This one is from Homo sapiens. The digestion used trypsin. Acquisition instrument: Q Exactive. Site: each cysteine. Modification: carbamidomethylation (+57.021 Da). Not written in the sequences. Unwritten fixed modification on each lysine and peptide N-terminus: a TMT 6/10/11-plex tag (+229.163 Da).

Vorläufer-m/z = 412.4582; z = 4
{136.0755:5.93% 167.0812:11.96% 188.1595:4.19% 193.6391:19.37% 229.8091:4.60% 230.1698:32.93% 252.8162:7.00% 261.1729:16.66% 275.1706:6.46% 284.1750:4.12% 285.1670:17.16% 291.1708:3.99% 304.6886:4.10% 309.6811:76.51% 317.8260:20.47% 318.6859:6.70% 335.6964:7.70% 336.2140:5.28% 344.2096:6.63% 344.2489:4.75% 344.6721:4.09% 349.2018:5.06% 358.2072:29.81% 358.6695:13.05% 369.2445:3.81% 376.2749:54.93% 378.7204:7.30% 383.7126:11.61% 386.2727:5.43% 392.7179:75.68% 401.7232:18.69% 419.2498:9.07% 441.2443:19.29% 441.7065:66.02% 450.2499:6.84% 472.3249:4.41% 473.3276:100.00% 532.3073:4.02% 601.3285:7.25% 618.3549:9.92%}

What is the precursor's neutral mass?
The value is 1645.804 Da, the product of (m/z − 1.00728) and 4.

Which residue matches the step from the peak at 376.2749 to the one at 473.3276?
Peak-to-peak difference 97.0527; matches proline (P), residue mass 97.0528.

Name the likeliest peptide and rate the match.
RYS[Phospho]PS[Phospho]PPPK, probability 0.99

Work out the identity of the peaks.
{"Y immonium": 136.0755, "b1^2": 193.6391, "tag ion": 230.1698, "b2^2": 275.1706, "b3-H3PO4^2": 309.6811, "b4-H3PO4^2": 358.2072, "b3^2": 358.6695, "y1": 376.2749, "b1": 386.2727, "b5-H3PO4^2": 441.7065, "y2": 473.3276, "b2-NH3": 532.3073, "b3-H3PO4": 618.3549}